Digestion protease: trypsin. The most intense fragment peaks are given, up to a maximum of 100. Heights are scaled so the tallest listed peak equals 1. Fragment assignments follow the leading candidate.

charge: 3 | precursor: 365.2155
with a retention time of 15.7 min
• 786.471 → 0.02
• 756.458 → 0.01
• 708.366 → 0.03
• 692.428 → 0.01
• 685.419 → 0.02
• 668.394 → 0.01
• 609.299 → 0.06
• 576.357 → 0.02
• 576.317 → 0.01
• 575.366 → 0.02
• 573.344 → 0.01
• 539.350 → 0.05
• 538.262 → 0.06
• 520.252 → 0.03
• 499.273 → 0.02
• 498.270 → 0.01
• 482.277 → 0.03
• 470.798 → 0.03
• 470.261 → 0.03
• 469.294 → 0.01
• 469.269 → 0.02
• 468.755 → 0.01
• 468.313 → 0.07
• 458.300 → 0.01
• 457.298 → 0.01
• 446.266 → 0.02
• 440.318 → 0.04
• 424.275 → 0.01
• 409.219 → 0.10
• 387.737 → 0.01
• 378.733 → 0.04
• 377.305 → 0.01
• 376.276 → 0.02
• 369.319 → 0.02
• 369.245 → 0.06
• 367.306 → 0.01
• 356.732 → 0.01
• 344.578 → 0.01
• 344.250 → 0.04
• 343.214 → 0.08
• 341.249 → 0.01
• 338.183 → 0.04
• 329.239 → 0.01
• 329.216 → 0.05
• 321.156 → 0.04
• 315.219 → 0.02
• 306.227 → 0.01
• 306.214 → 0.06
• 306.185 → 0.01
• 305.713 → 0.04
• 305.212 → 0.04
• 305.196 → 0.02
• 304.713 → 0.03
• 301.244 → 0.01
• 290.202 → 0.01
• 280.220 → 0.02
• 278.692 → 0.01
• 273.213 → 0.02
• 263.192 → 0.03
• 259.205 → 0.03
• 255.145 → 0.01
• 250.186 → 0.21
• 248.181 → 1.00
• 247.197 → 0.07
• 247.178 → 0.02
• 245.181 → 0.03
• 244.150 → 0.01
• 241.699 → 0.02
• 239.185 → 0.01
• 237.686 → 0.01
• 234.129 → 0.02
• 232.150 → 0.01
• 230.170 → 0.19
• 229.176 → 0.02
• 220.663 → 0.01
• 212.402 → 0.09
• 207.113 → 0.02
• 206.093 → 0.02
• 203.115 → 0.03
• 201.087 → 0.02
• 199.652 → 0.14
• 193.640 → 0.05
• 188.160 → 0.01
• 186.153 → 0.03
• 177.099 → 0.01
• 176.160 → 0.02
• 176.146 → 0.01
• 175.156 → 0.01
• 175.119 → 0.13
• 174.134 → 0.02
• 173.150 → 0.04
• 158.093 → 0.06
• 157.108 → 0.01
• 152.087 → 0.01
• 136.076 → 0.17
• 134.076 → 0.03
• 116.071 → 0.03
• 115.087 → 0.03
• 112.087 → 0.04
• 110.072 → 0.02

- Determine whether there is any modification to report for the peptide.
  Yes. Modification entry: a TMT 6/10/11-plex tag on the N-terminus.

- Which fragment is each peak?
  y1 at 175.119 | y2 at 338.183 | y3 at 409.219 | y4 at 538.262 | y5 at 609.299 | y6 at 708.366 | b1++ at 193.640 | b3++ at 278.692 | b4 at 685.419 | b4++ at 343.214 | b5 at 756.458 | b5++ at 378.733 | y1-H2O at 157.108 | y1-NH3 at 158.093 | y2-NH3 at 321.156 | y4-H2O at 520.252 | b2-NH3 at 468.313 | b3-NH3 at 539.350 | b4-NH3 at 668.394 | R-NH3 immonium at 112.087 | Y immonium at 136.076 | cleaved tag at 230.170

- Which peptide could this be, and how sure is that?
  1. [TMT6plex]-RVAEAYR [99%]